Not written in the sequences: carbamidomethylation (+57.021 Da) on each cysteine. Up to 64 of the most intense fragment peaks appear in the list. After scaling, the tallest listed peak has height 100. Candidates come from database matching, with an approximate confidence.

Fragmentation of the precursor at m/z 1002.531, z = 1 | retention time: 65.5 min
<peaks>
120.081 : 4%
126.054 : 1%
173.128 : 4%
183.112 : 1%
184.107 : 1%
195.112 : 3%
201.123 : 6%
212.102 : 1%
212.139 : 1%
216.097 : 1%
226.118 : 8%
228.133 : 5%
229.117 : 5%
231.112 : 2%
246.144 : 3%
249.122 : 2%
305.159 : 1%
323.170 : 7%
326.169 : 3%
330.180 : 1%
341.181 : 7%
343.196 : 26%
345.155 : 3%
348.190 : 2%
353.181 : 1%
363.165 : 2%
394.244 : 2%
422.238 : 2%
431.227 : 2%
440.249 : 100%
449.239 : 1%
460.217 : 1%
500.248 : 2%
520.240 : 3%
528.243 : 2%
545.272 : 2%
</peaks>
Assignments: Imm-F 120.081; a2+ 173.128; internal-NP-CO 184.107; internal-PP 195.112; b2+ 201.123; internal-NP 212.102; internal-TN 216.097; internal-PQ 226.118; y2-H2O+ 228.133; internal-FT-H2O 231.112; y2+ 246.144; internal-FT 249.122; internal-PPQ 323.170; y3+ 343.196; internal-FTN-H2O 345.155; b3+ 348.190; internal-FTN 363.165; y4-H2O+ 422.238; b4-H2O+ 431.227; y4+ 440.249; b4+ 449.239; internal-FTNP 460.217; b5-H2O+ 545.272
Putative peptide: TVFTNPPQV
Probability correct: 0.90
Competing matches: nothing close
Elemental formula: C46H71N11O14
Calculated mass: 1001.5182 Da
Intensity explained: 86%
Cleavages seen: 6 of 8
Precursor neutral mass: 1001.524 Da

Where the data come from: Sample conditions: organism: Homo sapiens infected with Mycobacterium bovis BCG; strain: THP-1; material: macrophage-like cells (PMA-differentiated); treatment: infection with BCG-GFP; extract: HLA class I-bound peptides (W6/32 immunoprecipitation); fraction: pooled odd HPLC fractions. The peptides went into the measurement without being digested by a protease. Instrument = Orbitrap Fusion Lumos.